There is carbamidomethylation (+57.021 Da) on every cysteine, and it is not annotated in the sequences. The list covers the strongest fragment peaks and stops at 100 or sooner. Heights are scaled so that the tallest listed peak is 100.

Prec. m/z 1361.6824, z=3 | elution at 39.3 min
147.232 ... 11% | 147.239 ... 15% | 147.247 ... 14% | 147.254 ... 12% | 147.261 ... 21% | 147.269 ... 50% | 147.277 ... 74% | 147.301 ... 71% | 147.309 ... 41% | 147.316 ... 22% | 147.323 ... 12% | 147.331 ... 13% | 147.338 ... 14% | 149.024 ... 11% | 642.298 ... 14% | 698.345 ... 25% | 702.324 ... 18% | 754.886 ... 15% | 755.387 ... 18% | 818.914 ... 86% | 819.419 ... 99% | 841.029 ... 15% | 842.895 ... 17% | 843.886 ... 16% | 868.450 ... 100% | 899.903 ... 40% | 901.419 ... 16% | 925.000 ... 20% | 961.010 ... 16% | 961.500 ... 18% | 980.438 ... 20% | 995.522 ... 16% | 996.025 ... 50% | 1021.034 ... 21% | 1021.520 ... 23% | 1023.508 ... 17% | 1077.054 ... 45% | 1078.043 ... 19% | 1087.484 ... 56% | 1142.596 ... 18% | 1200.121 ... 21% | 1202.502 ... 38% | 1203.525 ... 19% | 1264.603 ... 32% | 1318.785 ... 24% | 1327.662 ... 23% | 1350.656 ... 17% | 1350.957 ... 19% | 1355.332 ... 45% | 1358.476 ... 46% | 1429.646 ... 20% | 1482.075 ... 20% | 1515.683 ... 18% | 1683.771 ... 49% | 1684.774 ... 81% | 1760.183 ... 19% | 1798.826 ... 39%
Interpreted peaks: 642.298 (y12-H2O^2); 698.345 (b11^2); 702.324 (y6); 754.886 (b12^2); 755.387 (b12^2 M+1); 818.914 (b13^2); 819.419 (b13^2 M+1); 842.895 (y17^2); 868.450 (b14^2); 899.903 (y18^2); 901.419 (y8); 925.000 (b15^2); 995.522 (b17-NH3^2); 996.025 (b17-NH3^2 M+1); 1021.520 (b8); 1077.054 (b18-NH3^2); 1087.484 (y10); 1202.502 (y11); 1264.603 (b10-H2O); 1355.332 (precursor-NH3^3); 1429.646 (y14); 1684.774 (y17); 1798.826 (y18)
Peptide: QRLEEEHVTCLLQVLASYINPASGAVN(deam)GEAQSSHESR as its M+2 isotope, probable
Formula: C171H274N52O62S
Calculated mass: 4079.9607 Da
Intensity explained: 53%
Precursor neutral mass: 4082.025 Da (M+2 peak)

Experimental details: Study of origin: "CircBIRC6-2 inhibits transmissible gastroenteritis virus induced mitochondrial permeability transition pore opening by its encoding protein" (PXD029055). Sample origin: Sus scrofa domesticus. Proteins were proteolysed with trypsin. Instrument = Orbitrap Fusion Lumos; fragmentation = HCD.